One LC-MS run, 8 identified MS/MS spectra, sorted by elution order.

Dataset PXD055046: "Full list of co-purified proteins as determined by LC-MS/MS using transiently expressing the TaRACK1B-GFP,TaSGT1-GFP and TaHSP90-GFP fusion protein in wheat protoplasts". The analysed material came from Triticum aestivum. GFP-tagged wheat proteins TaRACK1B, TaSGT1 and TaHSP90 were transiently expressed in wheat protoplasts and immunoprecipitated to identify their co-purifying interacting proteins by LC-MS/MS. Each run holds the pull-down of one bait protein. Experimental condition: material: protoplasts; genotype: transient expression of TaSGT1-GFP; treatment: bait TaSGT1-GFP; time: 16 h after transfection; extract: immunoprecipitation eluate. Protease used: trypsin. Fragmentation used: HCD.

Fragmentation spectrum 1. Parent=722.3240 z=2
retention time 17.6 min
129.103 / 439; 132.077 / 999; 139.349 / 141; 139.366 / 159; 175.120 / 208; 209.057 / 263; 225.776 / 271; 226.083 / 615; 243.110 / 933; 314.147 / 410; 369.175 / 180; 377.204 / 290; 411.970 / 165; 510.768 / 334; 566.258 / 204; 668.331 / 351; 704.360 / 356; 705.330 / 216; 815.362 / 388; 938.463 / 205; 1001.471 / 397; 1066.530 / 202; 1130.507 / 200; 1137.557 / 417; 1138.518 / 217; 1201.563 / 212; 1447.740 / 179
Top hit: NQAESVM[Oxidation]YQTEK - 99%
Error: -0.9 ppm; Explained intensity: 45%; Cleavages seen: 6 of 11; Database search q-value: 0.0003; Organism: Triticum aestivum
Fragment ions: 129.103 y1-H2O; 226.083 b2-NH3; 243.110 b2; 314.147 b3; 377.204 y3; 668.331 y5; 815.362 y6; 1001.471 y8; 1130.507 y9

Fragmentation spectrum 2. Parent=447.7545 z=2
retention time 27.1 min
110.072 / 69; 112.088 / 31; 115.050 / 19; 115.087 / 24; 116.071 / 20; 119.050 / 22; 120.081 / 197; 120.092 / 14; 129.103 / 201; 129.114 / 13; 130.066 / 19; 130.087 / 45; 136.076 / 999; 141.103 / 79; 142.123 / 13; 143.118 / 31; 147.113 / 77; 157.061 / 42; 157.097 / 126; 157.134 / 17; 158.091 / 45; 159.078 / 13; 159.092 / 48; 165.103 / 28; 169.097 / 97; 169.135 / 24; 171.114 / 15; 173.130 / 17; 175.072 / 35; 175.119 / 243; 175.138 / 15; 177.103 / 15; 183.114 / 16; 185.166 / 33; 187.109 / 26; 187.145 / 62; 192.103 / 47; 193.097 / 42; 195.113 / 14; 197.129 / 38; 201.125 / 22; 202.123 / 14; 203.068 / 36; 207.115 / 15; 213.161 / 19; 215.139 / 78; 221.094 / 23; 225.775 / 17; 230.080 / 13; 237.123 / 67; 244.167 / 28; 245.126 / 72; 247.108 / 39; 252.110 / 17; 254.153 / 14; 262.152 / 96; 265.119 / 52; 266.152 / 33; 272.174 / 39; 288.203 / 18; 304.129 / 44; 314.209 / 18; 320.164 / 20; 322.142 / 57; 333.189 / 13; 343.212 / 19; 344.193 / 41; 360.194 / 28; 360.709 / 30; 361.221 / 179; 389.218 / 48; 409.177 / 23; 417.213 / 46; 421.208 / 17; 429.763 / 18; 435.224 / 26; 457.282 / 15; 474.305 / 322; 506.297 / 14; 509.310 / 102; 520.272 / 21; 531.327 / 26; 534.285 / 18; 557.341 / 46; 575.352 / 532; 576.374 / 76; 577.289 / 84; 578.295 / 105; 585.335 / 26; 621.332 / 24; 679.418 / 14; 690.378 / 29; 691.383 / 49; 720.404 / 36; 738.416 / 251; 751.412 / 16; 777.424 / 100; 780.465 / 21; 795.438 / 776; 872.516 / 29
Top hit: VGYTLVSR - 99%
Error: -2.9 ppm; Explained intensity: 71%; Cleavages seen: 7 of 7; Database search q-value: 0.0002
Fragment ions: 112.088 imm R-NH3; 129.103 a2; 129.114 imm R; 136.076 imm Y; 157.097 b2; 158.091 y1-NH3; 169.097 int. VS-H2O; 175.119 y1; 185.166 int. LV-CO; 187.109 int. VS; 187.145 int. TL-CO; 193.097 int. GY-CO; 197.129 int. TL-H2O; 213.161 int. LV; 215.139 int. TL; 221.094 int. GY; 237.123 int. YT-CO; 245.126 y2-NH3; 247.108 int. YT-H2O; 262.152 y2; 265.119 int. YT; 304.129 int. GYT-H2O; 314.209 int. TLV; 320.164 b3; 322.142 int. GYT; 343.212 y3-H2O; 344.193 y3-NH3; 360.709 y6-H2O^2+; 361.221 y3; 389.218 y7-H2O^2+; 421.208 b4; 435.224 int. GYTL; 457.282 y4-NH3; 474.305 y4; 557.341 y5-H2O; 575.352 y5; 738.416 y6; 777.424 y7-H2O; 795.438 y7

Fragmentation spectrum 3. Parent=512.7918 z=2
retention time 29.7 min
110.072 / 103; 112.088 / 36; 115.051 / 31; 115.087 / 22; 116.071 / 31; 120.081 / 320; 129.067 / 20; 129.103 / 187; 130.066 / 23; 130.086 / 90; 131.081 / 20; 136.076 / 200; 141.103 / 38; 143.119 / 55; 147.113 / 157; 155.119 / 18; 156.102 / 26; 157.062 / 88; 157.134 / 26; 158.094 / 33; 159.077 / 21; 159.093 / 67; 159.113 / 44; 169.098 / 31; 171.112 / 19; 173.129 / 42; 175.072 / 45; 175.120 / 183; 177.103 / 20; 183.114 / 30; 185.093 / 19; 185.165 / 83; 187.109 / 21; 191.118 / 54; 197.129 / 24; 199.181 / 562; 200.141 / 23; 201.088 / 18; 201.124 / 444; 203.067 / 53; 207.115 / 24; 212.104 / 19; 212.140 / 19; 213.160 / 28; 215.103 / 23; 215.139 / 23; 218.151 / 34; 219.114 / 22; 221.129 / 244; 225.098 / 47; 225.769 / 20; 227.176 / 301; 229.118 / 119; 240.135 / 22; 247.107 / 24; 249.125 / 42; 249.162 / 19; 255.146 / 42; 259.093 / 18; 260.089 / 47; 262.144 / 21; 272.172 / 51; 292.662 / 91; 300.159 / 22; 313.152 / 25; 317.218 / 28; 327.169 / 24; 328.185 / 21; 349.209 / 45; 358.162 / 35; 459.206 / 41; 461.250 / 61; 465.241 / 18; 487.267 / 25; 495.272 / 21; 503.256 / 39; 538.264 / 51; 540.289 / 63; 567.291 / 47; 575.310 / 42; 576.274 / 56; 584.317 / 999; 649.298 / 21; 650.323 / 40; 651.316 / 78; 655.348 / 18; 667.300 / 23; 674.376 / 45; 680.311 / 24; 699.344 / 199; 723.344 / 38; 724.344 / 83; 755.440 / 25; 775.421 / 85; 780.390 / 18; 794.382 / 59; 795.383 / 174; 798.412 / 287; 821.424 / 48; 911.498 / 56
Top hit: LLVDPNTPR - 99%
Error: -2.2 ppm; Explained intensity: 39%; Cleavages seen: 7 of 8; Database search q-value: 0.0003
Fragment ions: 112.088 imm R-NH3; 158.094 y1-NH3; 175.120 y1; 199.181 a2; 227.176 b2; 255.146 y2-NH3; 272.172 y2; 292.662 y5^2+; 313.152 int. PNT; 328.185 int. LVD; 487.267 y4; 567.291 y5-NH3; 584.317 y5; 699.344 y6; 798.412 y7; 911.498 y8

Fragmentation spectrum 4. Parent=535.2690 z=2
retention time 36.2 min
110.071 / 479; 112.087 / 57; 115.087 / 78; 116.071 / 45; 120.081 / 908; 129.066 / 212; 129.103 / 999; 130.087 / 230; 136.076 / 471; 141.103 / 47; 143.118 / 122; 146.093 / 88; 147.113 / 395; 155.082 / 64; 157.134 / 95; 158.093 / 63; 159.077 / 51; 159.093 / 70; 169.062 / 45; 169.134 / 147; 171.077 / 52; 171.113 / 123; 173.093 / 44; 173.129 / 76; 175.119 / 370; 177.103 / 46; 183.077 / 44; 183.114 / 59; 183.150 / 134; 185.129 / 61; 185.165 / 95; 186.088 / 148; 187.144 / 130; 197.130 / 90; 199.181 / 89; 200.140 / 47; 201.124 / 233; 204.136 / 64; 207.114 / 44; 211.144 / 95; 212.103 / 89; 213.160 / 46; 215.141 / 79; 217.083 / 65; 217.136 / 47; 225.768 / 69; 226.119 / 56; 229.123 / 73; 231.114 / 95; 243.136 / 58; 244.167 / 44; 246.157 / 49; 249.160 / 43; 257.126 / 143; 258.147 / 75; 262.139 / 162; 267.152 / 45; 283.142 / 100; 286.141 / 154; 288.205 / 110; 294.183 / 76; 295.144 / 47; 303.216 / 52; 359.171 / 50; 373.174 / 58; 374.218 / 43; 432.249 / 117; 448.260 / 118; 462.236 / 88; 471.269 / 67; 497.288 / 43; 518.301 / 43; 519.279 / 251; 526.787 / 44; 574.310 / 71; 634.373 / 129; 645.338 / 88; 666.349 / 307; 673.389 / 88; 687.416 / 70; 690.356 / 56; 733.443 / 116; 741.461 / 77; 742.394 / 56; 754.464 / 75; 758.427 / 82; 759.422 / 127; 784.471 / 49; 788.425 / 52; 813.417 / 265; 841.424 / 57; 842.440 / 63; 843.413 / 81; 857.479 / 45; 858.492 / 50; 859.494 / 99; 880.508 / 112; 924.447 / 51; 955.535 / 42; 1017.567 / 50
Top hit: AGQFFSGLDK - 99%
Error: -0.5 ppm; Explained intensity: 38%; Cleavages seen: 7 of 9; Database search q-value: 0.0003
Fragment ions: 120.081 imm F; 129.066 b2; 129.103 y1-H2O; 130.087 y1-NH3; 147.113 y1; 257.126 b3; 258.147 int. SGL; 262.139 y2; 286.141 int. GLD; 373.174 int. SGLD; 432.249 y4; 462.236 y8-H2O^2+; 519.279 y5; 666.349 y6; 813.417 y7; 924.447 y8-NH3

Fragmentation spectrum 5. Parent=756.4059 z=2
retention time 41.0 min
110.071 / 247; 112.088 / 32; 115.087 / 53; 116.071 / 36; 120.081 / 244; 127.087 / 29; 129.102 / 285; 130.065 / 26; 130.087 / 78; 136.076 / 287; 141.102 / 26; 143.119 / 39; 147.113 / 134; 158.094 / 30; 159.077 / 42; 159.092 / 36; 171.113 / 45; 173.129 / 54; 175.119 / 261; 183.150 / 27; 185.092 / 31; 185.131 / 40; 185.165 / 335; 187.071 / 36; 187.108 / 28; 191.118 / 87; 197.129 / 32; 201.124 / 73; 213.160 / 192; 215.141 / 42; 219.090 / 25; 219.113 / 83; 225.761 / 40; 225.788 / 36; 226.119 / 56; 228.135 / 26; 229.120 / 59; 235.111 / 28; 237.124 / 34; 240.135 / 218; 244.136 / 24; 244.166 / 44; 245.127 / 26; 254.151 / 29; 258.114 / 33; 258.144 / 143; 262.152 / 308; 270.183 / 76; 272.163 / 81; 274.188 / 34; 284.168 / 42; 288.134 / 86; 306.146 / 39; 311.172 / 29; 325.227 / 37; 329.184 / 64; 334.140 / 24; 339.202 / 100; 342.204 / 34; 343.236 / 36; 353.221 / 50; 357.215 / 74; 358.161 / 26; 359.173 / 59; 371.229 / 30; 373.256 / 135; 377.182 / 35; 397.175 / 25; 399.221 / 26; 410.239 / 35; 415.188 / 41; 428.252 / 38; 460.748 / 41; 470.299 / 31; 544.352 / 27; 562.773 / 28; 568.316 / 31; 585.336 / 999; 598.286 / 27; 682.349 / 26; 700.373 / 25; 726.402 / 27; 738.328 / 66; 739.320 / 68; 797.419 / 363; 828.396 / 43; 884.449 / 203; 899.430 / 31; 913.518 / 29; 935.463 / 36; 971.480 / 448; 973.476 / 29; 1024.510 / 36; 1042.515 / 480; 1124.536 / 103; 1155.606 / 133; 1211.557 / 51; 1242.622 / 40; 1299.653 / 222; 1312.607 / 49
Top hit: VLGSLASSPDPDVVR - 99%
Error: -1.2 ppm; Explained intensity: 57%; Cleavages seen: 12 of 14; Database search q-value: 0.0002
Fragment ions: 112.088 imm R-NH3; 143.119 int. LG-CO; 158.094 y1-NH3; 159.077 int. AS; 171.113 int. LG; 173.129 int. SL-CO; 175.119 y1; 185.092 int. SP; 185.131 int. LA; 185.165 a2; 201.124 int. SL; 213.160 b2; 240.135 int. LGS-H2O; 254.151 int. SLA-H2O; 258.144 int. LGS; 270.183 b3; 272.163 int. SLA; 274.188 y2; 329.184 int. GSLA; 339.202 b4-H2O; 357.215 b4; 371.229 int. LGSL; 373.256 y3; 397.175 int. SPDP; 470.299 b5; 568.316 y5-NH3; 585.336 y5; 682.349 y6-H2O; 700.373 y6; 797.419 y7; 884.449 y8; 971.480 y9; 1024.510 y10-H2O; 1042.515 y10; 1155.606 y11; 1299.653 y13

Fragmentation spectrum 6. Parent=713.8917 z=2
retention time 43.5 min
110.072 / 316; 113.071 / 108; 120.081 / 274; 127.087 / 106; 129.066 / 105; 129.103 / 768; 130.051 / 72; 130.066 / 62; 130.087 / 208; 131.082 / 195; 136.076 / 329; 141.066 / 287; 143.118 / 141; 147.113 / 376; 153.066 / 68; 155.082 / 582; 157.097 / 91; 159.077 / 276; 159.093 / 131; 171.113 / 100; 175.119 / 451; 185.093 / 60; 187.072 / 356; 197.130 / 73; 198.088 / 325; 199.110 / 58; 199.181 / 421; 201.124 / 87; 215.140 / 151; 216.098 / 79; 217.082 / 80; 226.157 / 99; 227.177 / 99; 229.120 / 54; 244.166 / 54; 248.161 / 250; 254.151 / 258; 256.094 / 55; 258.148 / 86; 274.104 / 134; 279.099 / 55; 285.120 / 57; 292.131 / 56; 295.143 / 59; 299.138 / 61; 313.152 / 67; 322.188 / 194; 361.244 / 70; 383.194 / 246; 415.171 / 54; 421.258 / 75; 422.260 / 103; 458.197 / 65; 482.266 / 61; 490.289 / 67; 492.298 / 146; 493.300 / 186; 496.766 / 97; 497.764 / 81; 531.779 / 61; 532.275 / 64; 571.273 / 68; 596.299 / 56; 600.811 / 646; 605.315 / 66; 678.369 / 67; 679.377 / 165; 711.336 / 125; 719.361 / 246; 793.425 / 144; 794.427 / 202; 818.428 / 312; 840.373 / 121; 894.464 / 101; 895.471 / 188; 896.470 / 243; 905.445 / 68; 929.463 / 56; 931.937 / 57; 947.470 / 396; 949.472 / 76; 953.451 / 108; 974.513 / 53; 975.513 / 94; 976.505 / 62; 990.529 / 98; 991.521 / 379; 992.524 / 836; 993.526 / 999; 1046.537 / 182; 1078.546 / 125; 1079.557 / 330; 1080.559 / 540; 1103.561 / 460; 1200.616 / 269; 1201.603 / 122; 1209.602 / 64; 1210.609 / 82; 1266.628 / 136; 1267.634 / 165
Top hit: LLPGVEVNDEITK - 99%
Error: -1.9 ppm; Explained intensity: 30%; Cleavages seen: 11 of 12; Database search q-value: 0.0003
Fragment ions: 129.103 y1-H2O; 130.087 y1-NH3; 147.113 y1; 199.181 a2; 227.177 b2; 248.161 y2; 254.151 int. PGV; 361.244 y3; 383.194 int. PGVE; 482.266 int. PGVEV; 490.289 y4; 600.811 y11^2+; 605.315 y5; 719.361 y6; 818.428 y7; 929.463 y8-H2O; 947.470 y8; 1046.537 y9; 1103.561 y10; 1200.616 y11

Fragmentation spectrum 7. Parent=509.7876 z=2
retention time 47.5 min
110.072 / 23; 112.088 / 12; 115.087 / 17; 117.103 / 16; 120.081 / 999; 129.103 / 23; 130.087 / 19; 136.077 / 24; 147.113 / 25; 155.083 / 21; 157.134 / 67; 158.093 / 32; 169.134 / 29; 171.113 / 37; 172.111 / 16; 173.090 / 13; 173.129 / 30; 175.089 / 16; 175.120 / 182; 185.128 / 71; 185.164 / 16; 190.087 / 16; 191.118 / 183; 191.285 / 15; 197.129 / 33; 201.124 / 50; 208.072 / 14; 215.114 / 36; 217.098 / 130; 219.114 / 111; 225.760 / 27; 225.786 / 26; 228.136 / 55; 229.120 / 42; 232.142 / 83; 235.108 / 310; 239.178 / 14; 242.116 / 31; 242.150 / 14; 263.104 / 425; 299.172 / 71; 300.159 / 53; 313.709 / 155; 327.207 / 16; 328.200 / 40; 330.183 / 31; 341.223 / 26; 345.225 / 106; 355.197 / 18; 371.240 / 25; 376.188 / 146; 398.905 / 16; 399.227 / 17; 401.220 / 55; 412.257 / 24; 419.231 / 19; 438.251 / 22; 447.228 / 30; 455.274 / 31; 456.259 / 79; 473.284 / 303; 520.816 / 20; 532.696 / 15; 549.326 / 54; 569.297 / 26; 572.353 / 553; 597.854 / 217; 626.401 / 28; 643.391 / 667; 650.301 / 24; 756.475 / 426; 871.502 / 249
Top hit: FDLAVQLGR - 99%
Error: -0.1 ppm; Explained intensity: 76%; Cleavages seen: 8 of 8; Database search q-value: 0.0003
Fragment ions: 112.088 imm R-NH3; 120.081 imm F; 157.134 int. LA-CO; 158.093 y1-NH3; 171.113 int. AV; 175.120 y1; 185.128 int. LA; 201.124 int. DL-CO; 215.114 y2-NH3; 228.136 int. VQ; 229.120 int. DL; 232.142 y2; 235.108 a2; 242.150 int. QL; 263.104 b2; 299.172 int. AVQ; 300.159 int. DLA; 328.200 y3-NH3; 345.225 y3; 376.188 b3; 399.227 int. DLAV; 412.257 int. LAVQ; 419.231 a4; 447.228 b4; 455.274 y4-H2O; 456.259 y4-NH3; 473.284 y4; 572.353 y5; 643.391 y6; 756.475 y7; 871.502 y8

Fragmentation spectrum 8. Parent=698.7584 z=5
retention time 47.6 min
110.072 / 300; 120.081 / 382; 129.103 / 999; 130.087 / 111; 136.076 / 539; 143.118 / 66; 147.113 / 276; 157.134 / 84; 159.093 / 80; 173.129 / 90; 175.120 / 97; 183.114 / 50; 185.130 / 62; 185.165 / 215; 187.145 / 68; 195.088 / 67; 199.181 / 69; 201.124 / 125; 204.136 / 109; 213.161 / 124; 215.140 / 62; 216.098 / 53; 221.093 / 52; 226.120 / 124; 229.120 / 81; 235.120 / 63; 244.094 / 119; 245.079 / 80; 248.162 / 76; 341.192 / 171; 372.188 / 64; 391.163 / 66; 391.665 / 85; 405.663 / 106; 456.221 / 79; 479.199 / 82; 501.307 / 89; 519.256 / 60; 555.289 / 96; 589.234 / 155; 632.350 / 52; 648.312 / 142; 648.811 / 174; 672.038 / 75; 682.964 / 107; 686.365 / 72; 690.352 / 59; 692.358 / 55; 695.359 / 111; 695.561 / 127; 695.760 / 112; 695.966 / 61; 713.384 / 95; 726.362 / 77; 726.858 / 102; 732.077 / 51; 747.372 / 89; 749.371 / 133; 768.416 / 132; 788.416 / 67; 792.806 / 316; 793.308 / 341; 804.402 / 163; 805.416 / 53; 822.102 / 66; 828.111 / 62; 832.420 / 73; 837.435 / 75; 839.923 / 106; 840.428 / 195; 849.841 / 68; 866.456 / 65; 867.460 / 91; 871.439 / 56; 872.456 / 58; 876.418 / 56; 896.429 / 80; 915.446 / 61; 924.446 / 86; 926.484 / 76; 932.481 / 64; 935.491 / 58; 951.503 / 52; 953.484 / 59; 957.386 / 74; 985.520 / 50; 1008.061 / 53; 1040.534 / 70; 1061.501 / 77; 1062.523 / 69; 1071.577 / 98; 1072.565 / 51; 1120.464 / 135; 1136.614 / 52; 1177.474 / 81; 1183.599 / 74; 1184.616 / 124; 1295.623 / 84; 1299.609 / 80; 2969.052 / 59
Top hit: KNEFLDEEDLDKLEVRPPIVTIM[Oxidation]GHVDHGK - 99%
Error: -1.5 ppm; Explained intensity: 36%; Cleavages seen: 15 of 29; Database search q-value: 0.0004
Fragment ions: 110.072 imm H; 120.081 imm F; 129.103 y1-H2O; 130.087 y1-NH3; 147.113 y1; 204.136 y2; 226.120 b2-NH3; 341.192 y3; 372.188 b3; 391.163 int. NEF; 456.221 y4; 519.256 b4; 555.289 y5; 632.350 b5; 672.038 y18^3+; 692.358 y6; 695.359 parent-NH3^5+; 695.561 parent-NH3^5+ iso1; 695.760 parent-NH3^5+ iso2; 695.966 parent-NH3^5+ iso3; 747.372 b6; 749.371 y7; 876.418 b7; 953.484 y25^3+; 1071.577 y19^2+; 1120.464 b9